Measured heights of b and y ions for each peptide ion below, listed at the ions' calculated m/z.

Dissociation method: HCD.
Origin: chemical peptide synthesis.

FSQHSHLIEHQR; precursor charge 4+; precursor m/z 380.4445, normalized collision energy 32
175.119,45% y1
220.622,24% y3++
303.178,30% y2
341.685,13% y5++
386.204,30% y9+++
398.227,12% y6++
440.236,81% y3
457.901,35% y11+++
466.757,15% y7++
510.273,21% y8++
569.279,100% y4
578.802,39% y9++
682.363,66% y5
795.447,33% y6
932.506,17% y7

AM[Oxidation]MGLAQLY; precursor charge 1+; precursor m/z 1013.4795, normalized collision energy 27
182.081,13% y1
295.165,14% y2
350.120,14% b3
407.142,40% b4
423.224,19% y3
520.226,100% b5
591.263,80% b6
719.321,57% b7
832.406,26% b8

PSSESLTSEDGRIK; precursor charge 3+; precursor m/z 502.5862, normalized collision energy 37
147.113,19% y1
185.092,27% b2
237.163,10% y4++
260.197,5% y2
272.124,10% b3
294.677,10% y5++
401.167,26% b4
402.714,13% y7++
453.238,8% y8++
473.319,89% y4
488.199,46% b5
553.296,6% y10++
588.346,79% y5
601.283,11% b6
617.817,7% y11++
704.849,14% y13++
717.389,51% y6
804.421,100% y7
905.469,62% y8
1018.553,9% y9
1105.585,14% y10

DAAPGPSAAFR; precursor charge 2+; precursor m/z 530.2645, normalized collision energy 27
175.119,1% y1
187.071,23% b2
258.108,9% b3
322.187,1% y2
324.677,11% y6++
353.188,2% y7++
355.161,1% b4
393.224,1% y3
401.714,100% y8++
412.183,1% b5
437.233,12% y9++
464.262,1% y4
551.294,2% y5
648.346,10% y6
705.368,14% y7
802.421,46% y8
873.458,1% y9

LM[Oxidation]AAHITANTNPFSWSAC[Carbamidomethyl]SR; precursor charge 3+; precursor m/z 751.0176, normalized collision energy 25
175.119,4% y1
261.127,7% b2
262.151,8% y2
332.164,12% b3
403.201,2% b4
422.182,14% y3
470.239,13% b9++
493.219,40% y4
520.763,22% b10++
549.245,100% y9++
577.785,41% b11++
580.251,64% y5
606.267,4% y10++
626.311,7% b12++
653.344,9% b6
743.361,7% b14++
754.392,10% b7
766.330,59% y6
825.429,15% b8
853.362,92% y7
939.472,15% b9
1000.431,28% y8
1040.519,14% b10
1097.483,96% y9
1154.562,64% b11
1211.526,3% y10

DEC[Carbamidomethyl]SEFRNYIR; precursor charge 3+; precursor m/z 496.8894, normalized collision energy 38
175.119,53% y1
245.077,17% b2
288.203,9% y2
361.209,10% y5++
405.107,2% b3
434.743,68% y6++
451.266,10% y3
499.264,17% y7++
542.780,80% y8++
565.309,21% y4
622.796,100% y9++
687.317,6% y10++

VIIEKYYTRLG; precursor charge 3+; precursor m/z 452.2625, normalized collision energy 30
189.123,3% y2
213.160,28% b2
345.224,8% y3
446.272,21% y4
450.751,65% y7++
515.272,24% y8++
571.814,80% y9++
609.336,66% y5
628.356,39% y10++
772.399,100% y6
900.494,46% y7
1029.536,27% y8
1142.620,2% y9

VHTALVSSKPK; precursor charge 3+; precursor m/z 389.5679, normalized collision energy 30
147.113,24% y1
230.150,6% y4++
237.135,51% b2
244.166,99% y2
273.666,12% y5++
338.182,16% b3
372.261,9% y3
409.219,54% b4
459.293,17% y4
522.303,84% b5
546.325,100% y5
621.372,6% b6
645.393,15% y6